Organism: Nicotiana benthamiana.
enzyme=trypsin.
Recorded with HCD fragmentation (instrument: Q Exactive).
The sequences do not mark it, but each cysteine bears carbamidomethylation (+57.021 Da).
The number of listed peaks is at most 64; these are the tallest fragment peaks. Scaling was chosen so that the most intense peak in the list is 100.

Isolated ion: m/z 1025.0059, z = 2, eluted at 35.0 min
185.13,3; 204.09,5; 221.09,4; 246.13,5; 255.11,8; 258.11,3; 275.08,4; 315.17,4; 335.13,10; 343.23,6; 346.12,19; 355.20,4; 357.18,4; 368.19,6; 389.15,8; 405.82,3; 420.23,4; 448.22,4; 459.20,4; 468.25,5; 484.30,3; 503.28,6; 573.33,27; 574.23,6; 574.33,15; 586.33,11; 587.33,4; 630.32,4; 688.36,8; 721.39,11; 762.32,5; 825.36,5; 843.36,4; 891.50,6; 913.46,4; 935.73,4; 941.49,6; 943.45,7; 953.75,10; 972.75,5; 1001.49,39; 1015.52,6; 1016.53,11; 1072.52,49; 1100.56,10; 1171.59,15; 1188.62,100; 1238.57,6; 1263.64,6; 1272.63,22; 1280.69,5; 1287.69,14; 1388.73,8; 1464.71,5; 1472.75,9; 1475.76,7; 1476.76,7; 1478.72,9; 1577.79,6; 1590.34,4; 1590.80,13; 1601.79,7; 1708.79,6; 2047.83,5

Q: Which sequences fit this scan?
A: ANCIDSTVPAEAVFAQEVK, probability 0.99

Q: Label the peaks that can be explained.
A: {"346.12": "b3", "357.18": "QEV internal", "389.15": "CID internal", "459.20": "b4", "468.25": "PAEAV internal", "503.28": "y4", "574.23": "b5", "574.33": "y5", "721.39": "y6", "762.32": "b7", "843.36": "b8-18", "891.50": "y8", "1171.59": "y11-17", "1188.62": "y11", "1287.69": "y12", "1388.73": "y13", "1475.76": "y14", "1476.76": "y14 isotope", "1590.80": "y15"}